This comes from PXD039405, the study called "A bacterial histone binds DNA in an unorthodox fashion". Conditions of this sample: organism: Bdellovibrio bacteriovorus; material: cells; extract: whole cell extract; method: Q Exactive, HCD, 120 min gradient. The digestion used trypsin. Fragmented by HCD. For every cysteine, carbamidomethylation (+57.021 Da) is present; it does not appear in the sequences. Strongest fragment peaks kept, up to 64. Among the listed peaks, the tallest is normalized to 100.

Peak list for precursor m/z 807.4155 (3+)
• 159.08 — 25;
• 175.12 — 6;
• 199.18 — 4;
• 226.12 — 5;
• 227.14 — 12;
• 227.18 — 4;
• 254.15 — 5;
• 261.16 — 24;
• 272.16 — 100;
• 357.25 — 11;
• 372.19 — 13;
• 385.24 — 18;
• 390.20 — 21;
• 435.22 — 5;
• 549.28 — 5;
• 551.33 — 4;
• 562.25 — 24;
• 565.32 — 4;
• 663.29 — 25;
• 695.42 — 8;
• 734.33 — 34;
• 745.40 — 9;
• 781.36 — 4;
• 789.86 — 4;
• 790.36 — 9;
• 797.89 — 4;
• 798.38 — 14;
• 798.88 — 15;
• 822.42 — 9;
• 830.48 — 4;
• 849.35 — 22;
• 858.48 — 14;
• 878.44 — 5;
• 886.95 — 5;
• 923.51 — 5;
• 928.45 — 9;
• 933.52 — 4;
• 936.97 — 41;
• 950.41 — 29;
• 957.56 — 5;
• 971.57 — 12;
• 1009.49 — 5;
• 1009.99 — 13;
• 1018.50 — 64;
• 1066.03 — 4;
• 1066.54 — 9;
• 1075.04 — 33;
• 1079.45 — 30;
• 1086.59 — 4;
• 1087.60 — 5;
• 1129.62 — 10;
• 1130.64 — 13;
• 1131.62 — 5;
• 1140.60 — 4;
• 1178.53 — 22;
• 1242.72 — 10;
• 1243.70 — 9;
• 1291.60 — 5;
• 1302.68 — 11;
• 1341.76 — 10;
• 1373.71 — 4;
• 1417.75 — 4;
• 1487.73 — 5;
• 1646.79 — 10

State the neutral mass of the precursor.
That works out to 2419.225 Da: (m/z − 1.00728) × 3.

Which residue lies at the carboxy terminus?
Lysine, symbol K.

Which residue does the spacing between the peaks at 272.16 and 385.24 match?
Here the gap is 113.08, a match for leucine or isoleucine (L/I) with its residue mass of 113.08.

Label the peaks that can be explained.
- 159.08: b2
- 199.18: int LL-CO
- 227.18: int LL
- 254.15: b3-H2O
- 261.16: y2
- 272.16: b3
- 357.25: a4
- 372.19: y3-H2O
- 385.24: b4
- 390.20: y3
- 549.28: int YTQR
- 562.25: y5
- 565.32: b10^2
- 663.29: y6
- 734.33: y7
- 822.42: y15^2
- 849.35: y8
- 928.45: y17-NH3^2
- 933.52: b8
- 936.97: y17^2
- 950.41: y9
- 1009.49: y18-H2O^2
- 1009.99: y18-NH3^2
- 1018.50: y18^2
- 1075.04: y19^2
- 1079.45: y10
- 1242.72: b11
- 1291.60: y12
- 1487.73: y14

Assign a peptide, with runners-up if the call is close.
TGLLYTQRPVIVETDATGDENK - 99%

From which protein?
Outer membrane protein beta-barrel domain-containing protein (B9G79_16855, A0A1Z3NCF5, Bdellovibrio bacteriovorus), residues 77 to 98.